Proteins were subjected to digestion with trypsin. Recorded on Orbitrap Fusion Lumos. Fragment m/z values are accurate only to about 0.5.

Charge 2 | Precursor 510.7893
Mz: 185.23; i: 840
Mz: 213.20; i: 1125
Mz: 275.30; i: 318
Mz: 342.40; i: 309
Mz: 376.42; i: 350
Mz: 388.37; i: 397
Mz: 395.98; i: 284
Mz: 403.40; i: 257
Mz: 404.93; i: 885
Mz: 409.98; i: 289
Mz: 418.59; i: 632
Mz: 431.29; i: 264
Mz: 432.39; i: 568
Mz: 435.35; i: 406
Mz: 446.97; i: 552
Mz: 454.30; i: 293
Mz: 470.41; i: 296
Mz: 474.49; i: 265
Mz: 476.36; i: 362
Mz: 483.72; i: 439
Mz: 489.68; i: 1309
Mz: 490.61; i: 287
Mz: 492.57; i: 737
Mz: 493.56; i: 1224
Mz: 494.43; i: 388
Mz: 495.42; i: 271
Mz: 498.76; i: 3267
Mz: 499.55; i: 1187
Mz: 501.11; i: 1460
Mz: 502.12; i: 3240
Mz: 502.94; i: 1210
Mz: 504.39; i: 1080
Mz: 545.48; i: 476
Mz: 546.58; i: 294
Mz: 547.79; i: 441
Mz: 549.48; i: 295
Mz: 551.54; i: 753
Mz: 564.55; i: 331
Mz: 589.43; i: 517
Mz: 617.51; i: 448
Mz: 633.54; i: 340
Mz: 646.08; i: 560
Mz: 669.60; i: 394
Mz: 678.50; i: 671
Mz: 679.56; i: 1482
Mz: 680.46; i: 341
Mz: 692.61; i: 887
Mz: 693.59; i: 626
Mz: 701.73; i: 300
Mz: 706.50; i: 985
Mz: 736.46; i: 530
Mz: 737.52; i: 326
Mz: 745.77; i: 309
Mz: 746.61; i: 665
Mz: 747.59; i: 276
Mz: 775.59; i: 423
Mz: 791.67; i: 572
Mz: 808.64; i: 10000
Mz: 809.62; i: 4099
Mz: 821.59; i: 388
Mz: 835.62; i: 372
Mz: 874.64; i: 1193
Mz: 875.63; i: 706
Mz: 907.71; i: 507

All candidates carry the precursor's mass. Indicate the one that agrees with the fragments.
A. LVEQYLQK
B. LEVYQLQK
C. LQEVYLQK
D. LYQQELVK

A. Matched b and y ions: 14 for A, 9 for B, 9 for C and 5 for D.

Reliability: confident
Peak labels: a2 = 185.23, b2 = 213.20, y2 = 275.30, b3 = 342.40, y3 = 388.37, y6²⁺ = 404.93, b4 = 470.41, precursor-H2O²⁺ = 502.12, y4 = 551.54, b5 = 633.54, y5 = 679.56, y5+i = 680.46, b6 = 746.61, b6+i = 747.59, y6 = 808.64, y6+i = 809.62, b7 = 874.64, b7+i = 875.63, y7 = 907.71